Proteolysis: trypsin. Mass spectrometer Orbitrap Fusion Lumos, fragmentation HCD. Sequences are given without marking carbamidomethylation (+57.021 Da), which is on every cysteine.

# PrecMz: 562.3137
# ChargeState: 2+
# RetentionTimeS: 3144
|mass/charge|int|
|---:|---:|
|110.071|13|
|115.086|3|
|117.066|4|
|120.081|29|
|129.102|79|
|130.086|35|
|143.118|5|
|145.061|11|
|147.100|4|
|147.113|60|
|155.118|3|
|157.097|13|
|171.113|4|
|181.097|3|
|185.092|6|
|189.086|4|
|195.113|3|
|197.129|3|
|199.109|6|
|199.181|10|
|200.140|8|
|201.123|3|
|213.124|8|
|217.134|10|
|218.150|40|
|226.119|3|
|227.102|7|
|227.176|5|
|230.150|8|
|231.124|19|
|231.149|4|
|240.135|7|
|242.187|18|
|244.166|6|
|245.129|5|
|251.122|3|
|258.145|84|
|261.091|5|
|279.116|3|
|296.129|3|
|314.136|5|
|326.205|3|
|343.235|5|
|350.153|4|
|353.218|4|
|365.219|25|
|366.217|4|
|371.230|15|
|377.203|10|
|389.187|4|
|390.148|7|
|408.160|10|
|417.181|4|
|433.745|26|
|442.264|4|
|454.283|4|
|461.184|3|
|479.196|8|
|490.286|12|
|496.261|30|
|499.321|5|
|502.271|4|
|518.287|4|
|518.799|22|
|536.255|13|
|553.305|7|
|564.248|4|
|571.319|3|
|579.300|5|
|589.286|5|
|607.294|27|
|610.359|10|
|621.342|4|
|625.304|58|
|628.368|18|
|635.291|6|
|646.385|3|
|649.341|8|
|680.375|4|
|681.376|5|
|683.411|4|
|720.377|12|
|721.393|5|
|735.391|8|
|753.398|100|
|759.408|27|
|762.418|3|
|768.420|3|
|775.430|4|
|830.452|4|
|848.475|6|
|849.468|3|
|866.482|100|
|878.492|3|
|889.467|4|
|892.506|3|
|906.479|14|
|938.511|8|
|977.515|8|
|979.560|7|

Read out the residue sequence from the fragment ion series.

Given a precursor m/z of 562.3137 and a charge of 2+, the neutral mass equals 1122.613 Da.

Reading the y ions from the C-terminus, with water plus a proton (19.018) as the start:
y1 147.113: +128.095 = K
y2 218.150: +71.037 = A
y3 365.219: +147.069 = F
y4 496.261: +131.042 = M
y5 625.304: +129.043 = E
y6 753.398: +128.094 = K
y7 866.482: +113.084 = L/I
y8 979.560: +113.078 = L/I
The gap from the last y ion to the whole peptide (MH+) is 144.06, which corresponds to perhaps G + S (order unknown)

b series, reading in from the N-terminus, initial value a proton (1.007):
b2 145.061: +144.054 = perhaps G + S (order unknown)
b3 258.145: +113.084 = L/I
b4 371.230: +113.085 = L/I
b5 499.321: +128.091 = K
b6 628.368: +129.047 = E
b7 759.408: +131.040 = M
b8 906.479: +147.071 = F
b9 977.515: +71.036 = A
From the final b ion to the whole peptide (MH+ minus water): 128.09 = K

Sequence with mass gaps: [gap 144.054]LLKEMFAK. L stands for leucine or isoleucine, which have the same mass.

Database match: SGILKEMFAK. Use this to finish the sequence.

- SG: calculated 144.053, observed 144.054
Calculated mass 1122.611 Da; observed 1122.613 Da.

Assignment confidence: 0.99
Fragment ions: 117.066 is a2, 120.081 is imm(F), 129.102 is y1-H2O, 130.086 is y1-NH3, 143.118 is int GI-CO, 145.061 is b2, 147.113 is y1, 171.113 is int GI, 199.181 is int IL-CO, 200.140 is y2-H2O, 201.123 is y2-NH3, 218.150 is y2, 227.176 is int IL, 230.150 is a3, 240.135 is b3-H2O, 242.187 is int LK, 251.122 is int MF-CO, 258.145 is b3, 261.091 is int EM, 279.116 is int MF, 343.235 is a4, 350.153 is int MFA, 353.218 is b4-H2O, 365.219 is y3, 371.230 is b4, 377.203 is y6²⁺, 389.187 is int KEM, 390.148 is int EMF-H2O, 408.160 is int EMF, 433.745 is y7²⁺, 479.196 is int EMFA, 490.286 is y8²⁺, 496.261 is y4, 499.321 is b5, 502.271 is int LKEM, 518.799 is y9²⁺, 536.255 is int KEMF, 553.305 is precursor-H2O²⁺, 607.294 is y5-H2O, 610.359 is b6-H2O, 625.304 is y5, 628.368 is b6, 735.391 is y6-H2O, 753.398 is y6, 759.408 is b7, 848.475 is y7-H2O, 866.482 is y7, 906.479 is b8, 977.515 is b9, 979.560 is y8